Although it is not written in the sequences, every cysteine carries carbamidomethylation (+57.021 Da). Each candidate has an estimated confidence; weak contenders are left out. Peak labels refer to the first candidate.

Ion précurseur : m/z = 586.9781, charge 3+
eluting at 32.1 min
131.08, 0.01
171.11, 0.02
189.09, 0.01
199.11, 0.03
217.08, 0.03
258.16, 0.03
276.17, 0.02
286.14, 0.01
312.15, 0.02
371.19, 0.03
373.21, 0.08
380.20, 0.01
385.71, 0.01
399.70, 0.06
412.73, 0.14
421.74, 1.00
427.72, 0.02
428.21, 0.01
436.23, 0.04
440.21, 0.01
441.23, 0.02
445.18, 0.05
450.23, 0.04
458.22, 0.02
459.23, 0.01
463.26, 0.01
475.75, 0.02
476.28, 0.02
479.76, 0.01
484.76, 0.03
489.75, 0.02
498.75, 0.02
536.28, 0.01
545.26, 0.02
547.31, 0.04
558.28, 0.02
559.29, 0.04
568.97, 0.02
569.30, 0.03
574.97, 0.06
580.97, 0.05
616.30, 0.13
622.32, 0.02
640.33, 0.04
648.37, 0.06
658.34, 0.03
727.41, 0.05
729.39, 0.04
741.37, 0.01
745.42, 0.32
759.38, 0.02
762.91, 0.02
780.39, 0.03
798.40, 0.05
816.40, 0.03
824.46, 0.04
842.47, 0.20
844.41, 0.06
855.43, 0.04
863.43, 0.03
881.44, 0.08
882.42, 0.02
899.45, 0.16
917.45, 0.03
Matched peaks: y2 at 276.17, y4 at 476.28, y5 at 547.31, y6 at 648.37, y7 at 745.42, y7++ at 373.21, y8 at 842.47, y8++ at 421.74, b2 at 199.11, b3 at 286.14, b5 at 458.22, b6 at 545.26, b7 at 658.34, b8 at 759.38, b9 at 816.40, b10 at 917.45, y2-H2O at 258.16, y7-H2O at 727.41, y8-H2O at 824.46, y8-H2O++ at 412.73, y9-H2O++ at 463.26, b5-H2O at 440.21, b7-H2O at 640.33, b8-H2O at 741.37, b9-H2O at 798.40, b10-H2O at 899.45, a2 at 171.11, prec-H2O+++ at 580.97, int(ST) at 189.09
Peptide call: TPSTASLTGTPPTASLTR
Assignment confidence: 99%
Modifications: none | Chemical formula: C74H127N21O28 | Calculated monoisotopic mass: 1757.9159 Da | Error: -2.0 ppm | Backbone bonds with an ion: 13 of 17 | Precursor neutral mass: 1757.912 Da

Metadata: Recorded for this sample: run type: standard. Fragmented using HCD. Origin: chemical peptide synthesis.